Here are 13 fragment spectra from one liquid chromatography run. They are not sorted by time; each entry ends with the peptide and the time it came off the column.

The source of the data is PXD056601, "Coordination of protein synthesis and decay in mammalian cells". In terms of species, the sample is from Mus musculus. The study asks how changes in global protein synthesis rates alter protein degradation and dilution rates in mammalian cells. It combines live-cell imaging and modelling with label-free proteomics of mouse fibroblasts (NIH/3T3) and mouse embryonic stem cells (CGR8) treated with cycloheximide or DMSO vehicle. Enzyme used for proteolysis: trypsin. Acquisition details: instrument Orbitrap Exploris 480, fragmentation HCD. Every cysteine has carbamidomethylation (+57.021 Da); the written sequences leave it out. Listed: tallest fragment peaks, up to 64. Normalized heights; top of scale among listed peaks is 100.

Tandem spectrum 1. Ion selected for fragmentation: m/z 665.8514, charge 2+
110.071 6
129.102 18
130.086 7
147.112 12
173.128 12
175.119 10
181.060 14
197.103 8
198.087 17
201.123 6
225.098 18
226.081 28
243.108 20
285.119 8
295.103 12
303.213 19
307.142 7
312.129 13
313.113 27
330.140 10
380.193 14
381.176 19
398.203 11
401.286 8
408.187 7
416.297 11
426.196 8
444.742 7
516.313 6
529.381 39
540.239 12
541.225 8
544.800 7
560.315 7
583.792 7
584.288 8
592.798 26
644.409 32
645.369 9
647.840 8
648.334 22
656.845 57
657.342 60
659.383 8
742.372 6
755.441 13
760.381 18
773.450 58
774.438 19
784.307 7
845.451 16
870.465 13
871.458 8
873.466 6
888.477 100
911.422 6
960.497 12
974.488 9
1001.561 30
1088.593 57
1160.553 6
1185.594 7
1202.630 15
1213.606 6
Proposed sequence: QNSLDEDLIRK
Reliability: 0.99
Ion assignments:
888.477  y_7
657.342  p-17^2
773.450  y_6
656.845  p-18^2
1088.593  y_9
529.381  y_4
644.409  y_5
1001.561  y_8
226.081  b_2-17
313.113  b_3-17
592.798  b_10^2
243.108  b_2
303.213  y_2
225.098  b_2-18
129.102  y_1-18
1202.630  y_10
312.129  b_3-18
755.441  y_6-18
870.465  y_7-18
147.112  y_1
540.239  b_5-18
173.128  SL-28 internal
416.297  y_3
330.140  b_3
584.288  b_10-17^2
871.458  y_7-17
541.225  b_5-17
426.196  b_4-17
583.792  b_10-18^2
784.307  b_7-18
130.086  y_1-17
544.800  y_9^2
444.742  y_7^2
201.123  SL internal
Probable co-eluting peptide: ATDAEADVASLNR [z=2] - y_1 175.119, y_5 560.315, y_6 659.383, y_8 845.451, y_9 974.488, y_11 1160.553
RT (min): 65.2

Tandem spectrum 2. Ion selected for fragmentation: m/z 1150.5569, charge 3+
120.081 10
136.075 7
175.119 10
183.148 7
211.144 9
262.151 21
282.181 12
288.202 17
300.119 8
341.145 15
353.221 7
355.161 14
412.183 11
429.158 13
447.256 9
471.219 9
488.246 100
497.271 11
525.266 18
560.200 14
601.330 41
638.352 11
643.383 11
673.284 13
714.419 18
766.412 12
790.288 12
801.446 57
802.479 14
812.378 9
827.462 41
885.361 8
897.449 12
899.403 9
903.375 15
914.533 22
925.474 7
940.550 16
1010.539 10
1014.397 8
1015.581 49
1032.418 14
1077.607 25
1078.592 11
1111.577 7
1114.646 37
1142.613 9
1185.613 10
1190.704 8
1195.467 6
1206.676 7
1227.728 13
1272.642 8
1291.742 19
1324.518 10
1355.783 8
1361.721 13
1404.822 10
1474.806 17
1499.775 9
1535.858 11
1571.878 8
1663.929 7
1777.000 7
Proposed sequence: TEPSDEMIEYESPEQLSEQLVTLSLLPESR
Reliability: 0.99
Ion assignments:
488.246  y_4
801.446  y_7
1015.581  y_9
601.330  y_5
1114.646  y_10
914.533  y_8
262.151  y_2
714.419  y_6
903.375  b_8
560.200  PSDEM internal
1032.418  b_9
355.161  PEQ internal
1227.728  y_11
673.284  PSDEMI internal
429.158  EPSD internal
790.288  b_7
1324.518  b_11
175.119  y_1
211.144  LP internal
471.219  y_4-17
885.361  b_8-18
300.119  PSD internal
1355.783  y_12
183.148  LP-28 internal
136.075  imm(Y)
RT (min): 134.8

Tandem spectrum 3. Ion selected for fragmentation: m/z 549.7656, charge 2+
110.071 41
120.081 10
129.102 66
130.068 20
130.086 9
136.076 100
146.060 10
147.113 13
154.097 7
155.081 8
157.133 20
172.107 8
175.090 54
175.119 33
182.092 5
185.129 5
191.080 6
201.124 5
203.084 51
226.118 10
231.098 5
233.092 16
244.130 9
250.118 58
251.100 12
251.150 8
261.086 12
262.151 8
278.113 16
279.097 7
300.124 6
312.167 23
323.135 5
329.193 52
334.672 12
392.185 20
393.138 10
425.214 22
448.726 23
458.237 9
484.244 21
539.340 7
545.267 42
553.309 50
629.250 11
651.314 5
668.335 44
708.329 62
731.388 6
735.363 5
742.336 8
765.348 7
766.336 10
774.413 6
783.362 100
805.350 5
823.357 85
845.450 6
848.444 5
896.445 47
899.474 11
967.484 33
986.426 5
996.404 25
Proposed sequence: MAIDDKYSR
Reliability: 0.99
Ion assignments:
136.076  imm(Y)
783.362  y_6
175.090  a_2
203.084  b_2
553.309  y_4
896.445  y_7
668.335  y_5
175.119  y_1
967.484  y_8
448.726  y_7^2
425.214  y_3
484.244  y_8^2
157.133  AI-28 internal
392.185  y_6^2
233.092  YS-18 internal
251.100  YS internal
334.672  y_5^2
766.336  y_6-17
244.130  DK internal
262.151  y_2
765.348  y_6-18
651.314  y_5-17
185.129  AI internal
Probable co-eluting peptide: NYDYSEPGR [z=2] - b_2 278.113, y_3 329.193, b_3 393.138, y_4 458.237, y_5 545.267, y_6 708.329, y_7 823.357, y_8 986.426
RT (min): 50.5

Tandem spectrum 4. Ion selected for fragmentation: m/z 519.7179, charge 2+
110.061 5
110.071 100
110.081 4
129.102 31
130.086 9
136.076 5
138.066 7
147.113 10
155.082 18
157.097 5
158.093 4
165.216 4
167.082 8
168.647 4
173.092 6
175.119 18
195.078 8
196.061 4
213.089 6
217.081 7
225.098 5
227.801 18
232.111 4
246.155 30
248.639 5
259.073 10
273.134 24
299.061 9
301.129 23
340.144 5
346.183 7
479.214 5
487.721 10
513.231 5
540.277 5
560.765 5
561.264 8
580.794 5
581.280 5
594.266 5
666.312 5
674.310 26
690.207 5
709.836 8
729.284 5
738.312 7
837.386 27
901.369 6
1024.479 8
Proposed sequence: HYTEM[Oxidation]DAR
Reliability: 0.98
Ion assignments:
110.071  imm(H)
246.155  y_2
674.310  y_6-64
273.134  a_2
301.129  b_2
175.119  y_1
487.721  p-64^2
738.312  y_6
901.369  y_7
729.284  b_6-64
136.076  imm(Y)
158.093  y_1-17
RT (min): 32.3

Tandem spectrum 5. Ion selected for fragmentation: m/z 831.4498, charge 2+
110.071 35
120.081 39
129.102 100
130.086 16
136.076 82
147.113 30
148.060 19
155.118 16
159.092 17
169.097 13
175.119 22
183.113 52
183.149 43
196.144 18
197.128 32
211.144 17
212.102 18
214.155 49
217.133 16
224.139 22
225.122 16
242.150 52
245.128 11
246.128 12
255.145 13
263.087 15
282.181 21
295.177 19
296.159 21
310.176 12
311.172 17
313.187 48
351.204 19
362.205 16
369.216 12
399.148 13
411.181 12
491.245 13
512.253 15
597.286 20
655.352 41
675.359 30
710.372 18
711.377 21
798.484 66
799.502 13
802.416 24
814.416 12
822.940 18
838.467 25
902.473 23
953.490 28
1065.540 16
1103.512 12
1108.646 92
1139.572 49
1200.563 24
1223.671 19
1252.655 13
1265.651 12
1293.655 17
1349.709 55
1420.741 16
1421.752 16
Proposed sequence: QLAPIWDKLGETYK
Reliability: 0.99
Ion assignments:
129.102  y_1-18
136.076  imm(Y)
1349.709  y_11
242.150  b_2
1139.572  y_9
214.155  a_2
313.187  b_3
147.113  y_1
675.359  y_11^2
953.490  y_8
838.467  y_7
224.139  b_2-18
282.181  LAP internal
296.159  b_3-17
597.286  y_5
295.177  b_3-18
822.940  p-17^2
710.372  y_6
159.092  imm(W)
1421.752  y_12 M+1
1420.741  y_12
130.086  y_1-17
225.122  b_2-17
512.253  PIWD internal
1252.655  y_10
310.176  y_2
RT (min): 101.1

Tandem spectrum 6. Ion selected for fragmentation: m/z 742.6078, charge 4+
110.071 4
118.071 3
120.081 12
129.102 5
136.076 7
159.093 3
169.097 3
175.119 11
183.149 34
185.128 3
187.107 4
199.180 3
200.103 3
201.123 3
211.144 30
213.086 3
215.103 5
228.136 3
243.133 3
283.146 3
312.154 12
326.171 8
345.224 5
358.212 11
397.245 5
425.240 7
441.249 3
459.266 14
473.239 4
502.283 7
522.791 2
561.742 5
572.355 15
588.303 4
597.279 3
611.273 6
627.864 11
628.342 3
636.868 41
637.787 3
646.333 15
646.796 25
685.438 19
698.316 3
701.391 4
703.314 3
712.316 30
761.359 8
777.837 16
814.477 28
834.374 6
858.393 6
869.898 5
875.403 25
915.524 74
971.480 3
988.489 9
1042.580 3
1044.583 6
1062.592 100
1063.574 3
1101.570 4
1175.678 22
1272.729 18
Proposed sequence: TDHSTTIDHNVAMMLAQLINDGSPMVR
Reliability: 0.99
Ion assignments:
712.316  b_13^2
646.796  b_12^2
875.403  y_8
777.837  b_14^2
646.333  y_6
175.119  y_1
988.489  y_9
761.359  y_7
502.283  y_4
834.374  b_15^2
611.273  b_11^2
561.742  b_10^2
869.898  b_16^2
110.071  imm(H)
1101.570  y_10
243.133  y_4-17^2
703.314  b_13-18^2
637.787  b_12-18^2
RT (min): 129.8

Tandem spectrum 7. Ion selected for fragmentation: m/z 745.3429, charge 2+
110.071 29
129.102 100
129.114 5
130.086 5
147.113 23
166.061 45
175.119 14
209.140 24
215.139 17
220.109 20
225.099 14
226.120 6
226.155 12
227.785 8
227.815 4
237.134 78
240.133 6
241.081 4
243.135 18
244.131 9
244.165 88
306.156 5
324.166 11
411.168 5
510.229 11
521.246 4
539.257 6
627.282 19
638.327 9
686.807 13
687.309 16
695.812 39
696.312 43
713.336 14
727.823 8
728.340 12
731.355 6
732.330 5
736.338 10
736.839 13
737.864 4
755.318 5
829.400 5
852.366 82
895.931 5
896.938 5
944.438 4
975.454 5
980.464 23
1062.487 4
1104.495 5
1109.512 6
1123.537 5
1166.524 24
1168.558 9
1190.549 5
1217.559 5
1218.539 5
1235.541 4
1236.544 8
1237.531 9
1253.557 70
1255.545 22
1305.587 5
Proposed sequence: VHSGEKPYQCER
Reliability: 0.99
Ion assignments:
852.366  y_6
237.134  b_2
1253.557  y_10
696.312  y_11^2 M+1
695.812  y_11^2
110.071  imm(H)
209.140  a_2
1166.524  y_9
980.464  y_7
627.282  y_10^2
687.309  y_11-18^2 M+1
225.099  HS internal
175.119  y_1
686.807  y_11-18^2
736.839  p-17^2
226.155  KP internal
510.229  b_5
324.166  b_3
736.338  p-18^2
638.327  b_6
1109.512  y_8
306.156  b_3-18
129.114  imm(R)
755.318  y_5
1235.541  y_10-18
RT (min): 34.5

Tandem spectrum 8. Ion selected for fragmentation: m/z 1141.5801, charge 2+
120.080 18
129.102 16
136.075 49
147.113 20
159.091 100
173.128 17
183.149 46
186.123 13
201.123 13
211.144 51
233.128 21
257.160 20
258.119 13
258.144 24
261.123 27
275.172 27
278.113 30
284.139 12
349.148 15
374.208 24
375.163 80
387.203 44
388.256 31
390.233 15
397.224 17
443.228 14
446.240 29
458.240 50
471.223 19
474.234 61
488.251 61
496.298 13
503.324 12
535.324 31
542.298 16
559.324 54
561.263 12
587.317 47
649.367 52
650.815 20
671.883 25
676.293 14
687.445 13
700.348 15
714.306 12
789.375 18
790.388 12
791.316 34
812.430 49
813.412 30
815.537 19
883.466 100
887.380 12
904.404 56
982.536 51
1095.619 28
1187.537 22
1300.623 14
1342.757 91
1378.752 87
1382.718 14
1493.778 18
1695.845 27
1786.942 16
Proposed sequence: LPYNVSDDPWLVAYNFLQK
Reliability: 0.98
Ion assignments:
883.466  y_7
159.091  imm(W)
1378.752  y_11
375.163  PYN internal
488.251  b_4
474.234  PYNV internal
904.404  b_8
559.324  a_5
649.367  y_5
211.144  b_2
982.536  y_8
812.430  y_6
136.075  imm(Y)
587.317  b_5
183.149  a_2
535.324  y_4
388.256  y_3
278.113  YN internal
1095.619  y_9
275.172  y_2
261.123  PY internal
1695.845  y_14
374.208  b_3
258.144  y_2-17
1187.537  b_10
233.128  PY-28 internal
257.160  y_2-18
147.113  y_1
471.223  b_4-17
120.080  imm(F)
789.375  b_7
1493.778  y_12
397.224  PWL internal
129.102  y_1-18
349.148  AYN internal
1300.623  b_11
676.293  PYNVSD internal
284.139  PW internal
887.380  b_8-17
561.263  PYNVS internal
RT (min): 132.7

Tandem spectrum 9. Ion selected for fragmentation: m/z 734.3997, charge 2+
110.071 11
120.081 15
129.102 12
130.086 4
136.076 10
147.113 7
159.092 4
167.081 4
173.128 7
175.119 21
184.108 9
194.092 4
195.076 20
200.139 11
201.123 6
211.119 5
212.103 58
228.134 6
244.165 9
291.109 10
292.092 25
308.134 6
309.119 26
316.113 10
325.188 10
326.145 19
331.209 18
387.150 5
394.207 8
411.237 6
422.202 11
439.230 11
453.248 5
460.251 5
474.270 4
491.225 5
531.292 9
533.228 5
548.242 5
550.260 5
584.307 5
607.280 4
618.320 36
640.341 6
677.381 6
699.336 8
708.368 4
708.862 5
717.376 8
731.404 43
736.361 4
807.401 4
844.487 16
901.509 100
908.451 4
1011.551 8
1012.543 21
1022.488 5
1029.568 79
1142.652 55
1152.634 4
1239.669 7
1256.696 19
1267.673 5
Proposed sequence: NPNLQGLLSAEGVR
Reliability: 0.99
Ion assignments:
901.509  y_9
1029.568  y_10
212.103  b_2
1142.652  y_11
731.404  y_7
618.320  y_6
309.119  b_3-17
1012.543  y_10-17
175.119  y_1
195.076  b_2-17
1256.696  y_12
326.145  b_3
331.209  y_3
844.487  y_8
439.230  b_4
422.202  b_4-17
200.139  NL-28 internal
325.188  PNL internal
184.108  a_2
531.292  y_5
1011.551  y_10-18
173.128  LS-28 internal
1239.669  y_12-17
308.134  b_3-18
228.134  NL internal
201.123  LS internal
411.237  a_4
677.381  y_13^2
460.251  y_4
453.248  PNLQ internal
550.260  b_5-17
607.280  b_6-17
194.092  b_2-18
RT (min): 103.9

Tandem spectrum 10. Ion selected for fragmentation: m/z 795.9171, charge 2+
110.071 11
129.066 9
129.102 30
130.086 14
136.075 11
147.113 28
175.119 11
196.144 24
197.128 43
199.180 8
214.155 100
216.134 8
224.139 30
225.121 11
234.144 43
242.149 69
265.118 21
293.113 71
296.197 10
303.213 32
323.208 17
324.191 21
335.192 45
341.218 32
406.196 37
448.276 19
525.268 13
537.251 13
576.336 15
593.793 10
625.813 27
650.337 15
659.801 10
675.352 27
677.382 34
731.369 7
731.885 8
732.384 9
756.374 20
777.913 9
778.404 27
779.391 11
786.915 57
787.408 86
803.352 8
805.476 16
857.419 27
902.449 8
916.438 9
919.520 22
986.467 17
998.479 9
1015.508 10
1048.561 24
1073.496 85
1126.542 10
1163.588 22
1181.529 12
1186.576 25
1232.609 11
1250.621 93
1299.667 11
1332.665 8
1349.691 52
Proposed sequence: QLVSDENKTQLTSK
Reliability: 0.99
Ion assignments:
214.155  a_2
1250.621  y_11
787.408  p-17^2
242.149  b_2
786.915  p-18^2
1349.691  y_12
335.192  y_3
234.144  y_2
677.382  y_6
341.218  b_3
224.139  b_2-18
129.102  y_1-18
147.113  y_1
675.352  y_12^2
625.813  y_11^2
1048.561  y_9
919.520  y_8
1163.588  y_10
324.191  b_3-17
448.276  y_4
323.208  b_3-18
805.476  y_7
576.336  y_5
130.086  y_1-17
525.268  b_5-18
1232.609  y_11-18
225.121  b_2-17
1126.542  b_10-17
1015.508  b_9
732.384  y_13^2 M+1
998.479  b_9-17
731.885  y_13^2
216.134  y_2-18
1332.665  y_12-17
RT (min): 51.4

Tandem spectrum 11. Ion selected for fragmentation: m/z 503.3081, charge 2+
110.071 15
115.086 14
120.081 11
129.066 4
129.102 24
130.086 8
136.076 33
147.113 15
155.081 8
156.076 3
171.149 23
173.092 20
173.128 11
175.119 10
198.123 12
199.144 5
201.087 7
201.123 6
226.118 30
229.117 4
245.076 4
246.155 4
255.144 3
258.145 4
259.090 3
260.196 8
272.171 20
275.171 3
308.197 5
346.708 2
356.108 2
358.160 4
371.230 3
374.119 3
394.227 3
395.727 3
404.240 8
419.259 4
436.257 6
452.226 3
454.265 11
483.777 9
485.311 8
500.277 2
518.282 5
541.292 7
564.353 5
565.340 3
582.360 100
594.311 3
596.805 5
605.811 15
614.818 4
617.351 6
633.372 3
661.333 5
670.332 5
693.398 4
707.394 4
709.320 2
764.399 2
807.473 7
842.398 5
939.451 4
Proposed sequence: VVPQPPLQK
Reliability: 0.99
Ion assignments:
582.360  y_5
129.102  y_1-18
171.149  a_2
147.113  y_1
485.311  y_4
130.086  y_1-17
404.240  y_7^2
807.473  y_7
436.257  QPPL internal
199.144  b_2
308.197  PPL internal
693.398  y_6-17
258.145  y_2-17
565.340  y_5-17
395.727  y_7-17^2
275.171  y_2
371.230  y_3-17
RT (min): 62.2

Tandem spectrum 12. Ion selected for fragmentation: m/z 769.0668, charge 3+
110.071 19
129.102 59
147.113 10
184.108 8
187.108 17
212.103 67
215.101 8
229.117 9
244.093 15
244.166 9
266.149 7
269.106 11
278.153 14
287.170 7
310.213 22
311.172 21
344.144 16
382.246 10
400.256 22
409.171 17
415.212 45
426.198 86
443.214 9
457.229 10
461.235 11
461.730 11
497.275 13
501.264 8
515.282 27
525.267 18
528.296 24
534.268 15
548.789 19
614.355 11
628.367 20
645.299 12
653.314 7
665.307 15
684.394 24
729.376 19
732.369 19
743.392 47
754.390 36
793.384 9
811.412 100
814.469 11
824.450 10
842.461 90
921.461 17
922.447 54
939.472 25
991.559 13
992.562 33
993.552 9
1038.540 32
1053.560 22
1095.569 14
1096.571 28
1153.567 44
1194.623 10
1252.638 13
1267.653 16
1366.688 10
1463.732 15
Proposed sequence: SAKLDIDVPNVDVQGPELHMK
Reliability: 0.99
Ion assignments:
811.412  y_7
842.461  b_8
426.198  DVPN internal
212.103  PN internal
129.102  y_1-18
922.447  y_8-17
743.392  b_7
415.212  y_3
1153.567  y_10
754.390  y_6
1038.540  y_9
515.282  b_5
939.472  y_8
528.296  y_4
400.256  b_4
1053.560  b_10
311.172  VPN internal
628.367  b_6
732.369  y_13^2
110.071  imm(H)
525.267  PNVDV internal
187.108  DV-28 internal
921.461  y_8-18
344.144  DID internal
1267.653  b_12
1463.732  y_13
278.153  y_2
1252.638  y_11
497.275  b_5-18
461.235  y_8-18^2
814.469  a_8
269.106  HM internal
461.730  y_8-17^2
824.450  b_8-18
382.246  b_4-18
457.229  LDID internal
1366.688  y_12
147.113  y_1
443.214  DIDV internal
229.117  LD internal
184.108  PN-28 internal
215.101  DV internal
287.170  b_3
RT (min): 99.1

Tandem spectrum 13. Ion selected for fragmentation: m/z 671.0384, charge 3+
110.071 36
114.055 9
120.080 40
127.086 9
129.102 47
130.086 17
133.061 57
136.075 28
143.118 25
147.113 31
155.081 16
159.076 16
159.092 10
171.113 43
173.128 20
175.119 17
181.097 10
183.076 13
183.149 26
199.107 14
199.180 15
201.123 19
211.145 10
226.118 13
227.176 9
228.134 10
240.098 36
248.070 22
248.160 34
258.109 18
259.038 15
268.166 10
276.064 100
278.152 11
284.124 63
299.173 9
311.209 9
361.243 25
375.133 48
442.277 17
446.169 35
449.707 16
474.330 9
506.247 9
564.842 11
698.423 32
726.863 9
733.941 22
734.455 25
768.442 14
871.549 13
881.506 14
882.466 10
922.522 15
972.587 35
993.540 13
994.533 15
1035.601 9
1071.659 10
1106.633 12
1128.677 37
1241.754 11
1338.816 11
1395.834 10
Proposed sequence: DCVAVAGPLGVTHFLILTK
Reliability: 0.99
Ion assignments:
276.064  b_2
375.133  b_3
129.102  y_1-18
171.113  VA internal
120.080  imm(F)
1128.677  y_10
110.071  imm(H)
972.587  y_8
446.169  b_4
248.160  y_2
698.423  y_13^2
147.113  y_1
183.149  PL-28 internal
361.243  y_3
143.118  VA-28 internal
733.941  y_14^2
248.070  a_2
173.128  VT-28 internal
201.123  VT internal
130.086  y_1-17
155.081  GP internal
199.180  LI-28 internal
871.549  y_7
226.118  AGP internal
1241.754  y_11
564.842  y_10^2
1338.816  y_12
268.166  GPL internal
228.134  VAG internal
1395.834  y_13
1071.659  y_9
211.145  PL internal
227.176  LI internal
127.086  GP-28 internal
474.330  y_4
299.173  AVAG internal
RT (min): 124.7